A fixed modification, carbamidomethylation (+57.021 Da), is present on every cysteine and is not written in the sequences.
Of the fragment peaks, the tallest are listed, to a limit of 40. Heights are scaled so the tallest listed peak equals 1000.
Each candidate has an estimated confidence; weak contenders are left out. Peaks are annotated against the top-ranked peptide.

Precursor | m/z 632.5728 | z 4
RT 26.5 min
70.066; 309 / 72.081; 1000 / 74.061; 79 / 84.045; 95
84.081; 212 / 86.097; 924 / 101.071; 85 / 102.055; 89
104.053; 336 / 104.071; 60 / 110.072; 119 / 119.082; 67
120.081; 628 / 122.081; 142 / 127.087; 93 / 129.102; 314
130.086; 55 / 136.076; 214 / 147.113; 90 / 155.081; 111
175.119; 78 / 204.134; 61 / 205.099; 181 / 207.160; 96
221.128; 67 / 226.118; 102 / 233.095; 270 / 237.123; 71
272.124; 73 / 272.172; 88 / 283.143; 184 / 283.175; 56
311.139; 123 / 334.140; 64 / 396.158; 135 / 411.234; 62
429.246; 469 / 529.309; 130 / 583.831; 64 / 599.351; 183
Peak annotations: 72.081 = imm V, 86.097 = imm L/I, 429.246 = y5, 104.053 = imm M, 129.102 = y1-18, 70.066 = imm P, 84.081 = imm K-17, 599.351 = y7, 155.081 = b2, 226.118 = internal PGA, 84.045 = imm E-18, 127.087 = a2, 147.113 = y1, 102.055 = imm E, 74.061 = y1(2+), 204.134 = y2, 283.175 = b3, 130.086 = y1-17
What it could be:
1. GPKGPEEKKDCEVVMMIGLPGAGK (very likely, 90%)
PTMs: only the fixed ones
Theoretical neutral mass: 2526.2644 Da
Precursor error: -0.9 ppm
Matched intensity: 60%
Cleavages seen: 6 of 23
From protein: Heterogeneous nuclear ribonucleoprotein U (Hnrnpu, Q8VEK3)
Protein's organism: Mus musculus
Order not shown by the fragments: G1-P2, G4-I17, G18-L19, P20-A22

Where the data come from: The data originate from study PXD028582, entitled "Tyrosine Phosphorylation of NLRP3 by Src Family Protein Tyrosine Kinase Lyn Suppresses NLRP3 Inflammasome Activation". Sample source (organism): Mus musculus. The protease used was trypsin. Instrument used: Q Exactive HF.